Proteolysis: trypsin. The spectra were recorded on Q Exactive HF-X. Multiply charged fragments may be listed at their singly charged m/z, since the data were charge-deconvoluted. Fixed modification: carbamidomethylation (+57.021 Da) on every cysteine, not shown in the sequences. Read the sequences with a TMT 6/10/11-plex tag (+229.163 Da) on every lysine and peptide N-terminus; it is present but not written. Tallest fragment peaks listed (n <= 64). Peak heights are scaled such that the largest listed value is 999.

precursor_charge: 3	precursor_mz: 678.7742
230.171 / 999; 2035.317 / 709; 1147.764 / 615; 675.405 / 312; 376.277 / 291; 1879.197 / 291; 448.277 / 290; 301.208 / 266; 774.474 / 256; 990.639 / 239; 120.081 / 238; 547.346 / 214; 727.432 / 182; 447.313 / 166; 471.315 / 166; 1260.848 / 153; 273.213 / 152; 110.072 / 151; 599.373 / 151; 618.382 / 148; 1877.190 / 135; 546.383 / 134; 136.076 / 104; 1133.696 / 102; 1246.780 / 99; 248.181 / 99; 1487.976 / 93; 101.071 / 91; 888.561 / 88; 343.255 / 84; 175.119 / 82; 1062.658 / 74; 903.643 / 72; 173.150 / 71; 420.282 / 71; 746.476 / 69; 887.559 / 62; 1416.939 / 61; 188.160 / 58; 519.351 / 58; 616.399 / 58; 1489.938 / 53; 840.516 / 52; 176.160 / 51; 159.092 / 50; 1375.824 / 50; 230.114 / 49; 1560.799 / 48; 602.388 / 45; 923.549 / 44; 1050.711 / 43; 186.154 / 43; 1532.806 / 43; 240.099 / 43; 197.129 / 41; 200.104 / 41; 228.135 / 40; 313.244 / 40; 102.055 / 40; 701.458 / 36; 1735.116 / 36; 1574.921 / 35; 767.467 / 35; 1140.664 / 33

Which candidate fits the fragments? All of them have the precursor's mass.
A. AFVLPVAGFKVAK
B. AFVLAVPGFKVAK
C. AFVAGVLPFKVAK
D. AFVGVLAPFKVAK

Choice C, AFVAGVLPFKVAK. Matched ions (b and y): 9 for A, 9 for B, 16 for C and 11 for D.

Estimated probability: 99%
Fragment matches:
230.171 whole tag
1147.764 y6
675.405 b5
376.277 y1
448.277 b2
301.208 b1
774.474 b6
120.081 imm. F
547.346 b3
447.313 y2
1260.848 y7
273.213 a1
618.382 b4
546.383 y3
1487.976 y10
903.643 y4
420.282 a2
746.476 a6
887.559 b7
1416.939 y9
519.351 a3
602.388 int(PFK)
1050.711 y5
228.135 int(VAG)
701.458 int(PFKV)